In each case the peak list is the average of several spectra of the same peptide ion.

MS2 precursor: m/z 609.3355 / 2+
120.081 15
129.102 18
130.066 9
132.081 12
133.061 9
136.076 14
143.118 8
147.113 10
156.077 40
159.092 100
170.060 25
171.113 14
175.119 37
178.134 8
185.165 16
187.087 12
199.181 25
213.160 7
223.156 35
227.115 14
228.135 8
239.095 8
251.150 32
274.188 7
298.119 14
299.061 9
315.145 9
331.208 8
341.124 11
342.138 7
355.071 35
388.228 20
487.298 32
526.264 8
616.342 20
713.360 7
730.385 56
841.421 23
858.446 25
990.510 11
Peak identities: y1 +H at 156.077, y2 +A at 227.115, y3 +D at 342.138, y5 +LA at 526.264, b2 +HL at 251.150, a2 at 223.156
Proposed peptide: HLGGTIILADAH
Estimated confidence: probable
Other contenders: none
Modified residues: none
Chemical formula: C54H88N16O16
Intensity explained: 17%
Protein: Probable acyltransferase FabY (fabY, P0ADQ2)
Position in protein: 244-255
Organism: Escherichia coli

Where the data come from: Sample from Escherichia coli. Fragmentation technique: HCD.